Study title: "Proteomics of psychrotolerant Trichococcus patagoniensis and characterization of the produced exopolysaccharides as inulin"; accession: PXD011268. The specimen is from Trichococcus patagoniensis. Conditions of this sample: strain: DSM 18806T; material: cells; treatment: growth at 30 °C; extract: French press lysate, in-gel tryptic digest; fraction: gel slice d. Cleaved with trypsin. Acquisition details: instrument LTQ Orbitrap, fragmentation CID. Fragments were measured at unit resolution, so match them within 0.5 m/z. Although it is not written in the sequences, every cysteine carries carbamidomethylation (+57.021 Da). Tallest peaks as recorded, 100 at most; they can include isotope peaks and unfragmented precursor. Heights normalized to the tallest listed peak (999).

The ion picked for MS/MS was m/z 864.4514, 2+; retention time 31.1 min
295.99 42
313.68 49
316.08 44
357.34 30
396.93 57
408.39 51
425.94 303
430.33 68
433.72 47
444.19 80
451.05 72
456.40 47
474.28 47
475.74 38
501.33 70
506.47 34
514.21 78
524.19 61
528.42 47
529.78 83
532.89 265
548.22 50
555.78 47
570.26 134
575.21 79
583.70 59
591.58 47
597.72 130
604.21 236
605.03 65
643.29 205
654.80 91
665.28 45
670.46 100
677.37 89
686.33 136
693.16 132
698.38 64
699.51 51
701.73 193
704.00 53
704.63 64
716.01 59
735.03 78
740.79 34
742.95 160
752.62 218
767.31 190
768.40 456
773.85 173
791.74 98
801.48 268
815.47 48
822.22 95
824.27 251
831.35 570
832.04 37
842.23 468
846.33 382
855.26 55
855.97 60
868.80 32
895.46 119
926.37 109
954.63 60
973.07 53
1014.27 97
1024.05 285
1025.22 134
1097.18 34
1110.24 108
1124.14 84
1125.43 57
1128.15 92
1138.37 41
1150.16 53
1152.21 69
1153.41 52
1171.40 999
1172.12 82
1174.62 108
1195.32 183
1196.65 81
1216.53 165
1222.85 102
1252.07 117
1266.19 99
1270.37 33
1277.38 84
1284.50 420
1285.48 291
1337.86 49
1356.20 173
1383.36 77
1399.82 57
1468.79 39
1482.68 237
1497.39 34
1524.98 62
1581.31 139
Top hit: AGDTVLFEKYAGTEVK (0.99)
Mods: none | Precursor error: +6.1 ppm | Matched intensity: 32% | Bond coverage: 10 of 15 | Protein: Co-chaperonin GroES (groES, A0A2T5I8C8) | Position in protein: 60-75 | Observed mass: 1726.888 Da | Residues whose order the peaks leave open: A1-D3, T4-V5, G12-T13, V15-K16
Annotated peaks:
ion	m/z
b5-18	425.94
b5	444.19
y5	532.89
y6	604.21
y6 isotope	605.03
b13^2+	677.37
b7-18	686.33
b7	704.00
y13^2+	742.95
y7	767.31
p-18^2+	855.26
y8	895.46
b10	1124.14
y10	1171.40
b11	1195.32
y11	1284.50
y11 isotope	1285.48
b14	1482.68